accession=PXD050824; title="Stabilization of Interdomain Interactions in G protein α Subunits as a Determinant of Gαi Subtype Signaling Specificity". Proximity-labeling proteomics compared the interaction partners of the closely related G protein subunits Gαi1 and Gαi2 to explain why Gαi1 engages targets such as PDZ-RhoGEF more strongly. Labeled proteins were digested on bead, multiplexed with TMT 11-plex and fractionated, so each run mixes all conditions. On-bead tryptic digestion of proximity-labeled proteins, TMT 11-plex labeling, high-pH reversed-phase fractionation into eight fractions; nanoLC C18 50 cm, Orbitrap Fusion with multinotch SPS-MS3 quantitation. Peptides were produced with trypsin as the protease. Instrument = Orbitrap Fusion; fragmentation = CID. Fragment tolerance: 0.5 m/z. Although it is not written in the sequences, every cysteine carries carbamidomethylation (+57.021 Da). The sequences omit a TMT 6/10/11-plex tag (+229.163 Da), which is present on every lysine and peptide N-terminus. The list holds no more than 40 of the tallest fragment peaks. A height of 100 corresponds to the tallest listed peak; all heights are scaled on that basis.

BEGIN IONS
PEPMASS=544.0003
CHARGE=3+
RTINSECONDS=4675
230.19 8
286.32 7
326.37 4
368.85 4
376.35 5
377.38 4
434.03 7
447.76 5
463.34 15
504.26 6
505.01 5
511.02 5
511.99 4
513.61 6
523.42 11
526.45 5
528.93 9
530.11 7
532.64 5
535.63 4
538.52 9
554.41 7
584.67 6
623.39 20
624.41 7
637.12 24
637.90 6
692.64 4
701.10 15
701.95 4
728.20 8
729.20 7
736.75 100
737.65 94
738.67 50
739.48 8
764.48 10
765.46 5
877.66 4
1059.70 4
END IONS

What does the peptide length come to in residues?
10 residues long.

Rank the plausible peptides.
1. QGRPIILCSK - 0.99

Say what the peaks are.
{"y1": 376.35, "y2": 463.34, "y3": 623.39, "y4": 736.75, "y4 2+": 368.85, "y7": 1059.70, "y9 2+": 637.12, "b3 2+": 286.32, "b6 2+": 447.76, "b8 2+": 584.67, "b3-NH3": 554.41, "b5-NH3": 764.48, "y3 iso1": 624.41, "b5-NH3 iso1": 765.46}

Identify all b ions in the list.
b3, b6 and b8.

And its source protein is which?
Glutamine--fructose-6-phosphate aminotransferase [isomerizing] 2 (GFPT2, O94808), residues 614 to 623.